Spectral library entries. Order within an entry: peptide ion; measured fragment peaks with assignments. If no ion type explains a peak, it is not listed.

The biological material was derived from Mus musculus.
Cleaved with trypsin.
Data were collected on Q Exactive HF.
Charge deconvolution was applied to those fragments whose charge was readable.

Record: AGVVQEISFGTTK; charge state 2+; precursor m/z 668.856
• 228.134; 100.0 b3
• 1010.514; 86.3 y9
• 882.454; 84.6 y8
• 993.489; 49.3 y9-NH3
• 640.330; 44.2 y6
• 753.412; 42.4 y7
• 1109.582; 32.9 y10
• 992.503; 27.7 y9-H2O
• 327.202; 22.7 b4
• 357.176; 21.2 VQE internal
• 553.298; 20.0 y5
• 406.229; 19.0 y4
Confidence: confident, 99%